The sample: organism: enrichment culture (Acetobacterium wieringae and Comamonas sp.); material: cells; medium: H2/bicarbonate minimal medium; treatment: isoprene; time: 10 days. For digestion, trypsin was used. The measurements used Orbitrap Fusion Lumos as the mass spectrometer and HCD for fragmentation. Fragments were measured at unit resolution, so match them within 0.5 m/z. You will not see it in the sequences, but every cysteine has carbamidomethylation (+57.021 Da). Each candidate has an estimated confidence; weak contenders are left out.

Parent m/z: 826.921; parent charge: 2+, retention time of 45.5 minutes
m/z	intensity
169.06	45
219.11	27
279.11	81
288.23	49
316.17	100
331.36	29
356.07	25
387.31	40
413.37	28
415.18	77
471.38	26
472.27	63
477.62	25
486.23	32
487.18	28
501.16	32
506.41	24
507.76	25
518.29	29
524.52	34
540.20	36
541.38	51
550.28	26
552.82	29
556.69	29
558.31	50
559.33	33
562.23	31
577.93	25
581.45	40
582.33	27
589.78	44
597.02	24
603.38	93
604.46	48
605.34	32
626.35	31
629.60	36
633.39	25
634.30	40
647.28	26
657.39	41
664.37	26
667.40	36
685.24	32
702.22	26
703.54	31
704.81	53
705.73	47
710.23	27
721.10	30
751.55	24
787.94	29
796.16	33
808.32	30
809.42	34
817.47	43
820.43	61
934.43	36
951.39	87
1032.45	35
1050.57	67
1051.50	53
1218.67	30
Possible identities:
#1 VADTNGVYMVPAFVGL [99%]
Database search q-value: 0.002 | Order not fixed by the main ion series: V1-T4, V14-L16
Peak labels:
m/z 288.23: y(3)+
m/z 506.41: y(5)+
m/z 603.38: y(6)+
m/z 387.31: b(4)+
m/z 501.16: b(5)+
m/z 558.31: b(6)+
m/z 657.39: b(7)+
m/z 820.43: b(8)+
m/z 951.39: b(9)+
m/z 1050.57: b(10)+
m/z 1218.67: b(12)+
m/z 604.46: y(6)+ isotope
m/z 1051.50: b(10)+ isotope